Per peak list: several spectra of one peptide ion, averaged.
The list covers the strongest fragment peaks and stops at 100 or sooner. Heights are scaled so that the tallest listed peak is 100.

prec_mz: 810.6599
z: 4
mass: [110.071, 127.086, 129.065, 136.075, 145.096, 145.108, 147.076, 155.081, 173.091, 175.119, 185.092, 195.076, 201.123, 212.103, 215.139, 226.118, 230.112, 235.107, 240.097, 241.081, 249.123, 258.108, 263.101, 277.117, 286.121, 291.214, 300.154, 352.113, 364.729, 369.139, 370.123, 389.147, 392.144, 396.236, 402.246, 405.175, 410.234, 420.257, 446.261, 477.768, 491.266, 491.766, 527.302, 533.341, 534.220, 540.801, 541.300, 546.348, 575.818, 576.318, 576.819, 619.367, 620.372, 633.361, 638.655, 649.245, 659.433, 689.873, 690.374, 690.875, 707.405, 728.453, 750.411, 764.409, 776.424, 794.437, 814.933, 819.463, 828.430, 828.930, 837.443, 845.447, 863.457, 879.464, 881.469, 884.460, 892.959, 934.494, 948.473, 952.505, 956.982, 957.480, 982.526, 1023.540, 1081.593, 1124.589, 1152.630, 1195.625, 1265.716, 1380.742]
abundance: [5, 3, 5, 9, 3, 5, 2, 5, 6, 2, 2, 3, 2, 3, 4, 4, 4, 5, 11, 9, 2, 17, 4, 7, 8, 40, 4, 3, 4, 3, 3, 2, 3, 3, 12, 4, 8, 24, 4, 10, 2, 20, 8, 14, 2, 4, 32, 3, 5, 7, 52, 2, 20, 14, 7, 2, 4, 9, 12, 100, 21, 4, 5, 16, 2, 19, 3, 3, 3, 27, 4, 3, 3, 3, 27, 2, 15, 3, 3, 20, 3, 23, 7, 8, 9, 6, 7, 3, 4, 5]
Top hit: (itraq4)-EK(itraq4)LC(cam)YVALDFEQEMATAASSSSLEK(itraq4), 95%
Formula: C132[13C]9H227N32[15N]3O47S2
Explained intensity: 82%
Order taken from the database: E1-K2
Matched peaks: 291.214 y1 +K(itraq4), 420.257 y2 +E, 533.341 y3 +L, 620.372 y4 +S, 707.405 y5 +S, 794.437 y6 +S, 881.469 y7 +S, 952.505 y8 +A, 1023.540 y9 +A, 1124.589 y10 +T, 1195.625 y11 +A, 546.348 b2 +(itraq4)-EK(itraq4), 659.433 b3 +L, 819.463 b4 +C(cam), 410.234 b4^2+, 982.526 b5 +Y, 491.766 b5^2+, 1081.593 b6 +V, 541.300 b6^2+, 1152.630 b7 +A, 576.819 b7^2+, 1265.716 b8 +L, 633.361 b8^2+, 1380.742 b9 +D, 690.875 b9^2+, 764.409 b10^2+ +F, 828.930 b11^2+ +E, 892.959 b12^2+ +Q, 957.480 b13^2+ +E, 402.246 y2-18, 690.374 y5-17, 776.424 y6-18, 863.457 y7-18, 934.494 y8-18, 948.473 b13-18^2+, 145.096 int AT-28, 155.081 int AT-18, 173.091 int AT, 201.123 int SL, 212.103 int AAS-18, 230.112 int AAS, 235.107 int DF-28, 240.097 int EQ-18, 249.123 int FE-28, 258.108 int EQ, 263.101 int DF, 277.117 int FE, 300.154 int ALD, 389.147 int QEM, 392.144 int DFE, 405.175 int FEQ, 534.220 int FEQE, 136.075 immonium Y, 145.108 intact tag

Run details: Species sampled: Plasmodium falciparum. Dissociation method: HCD.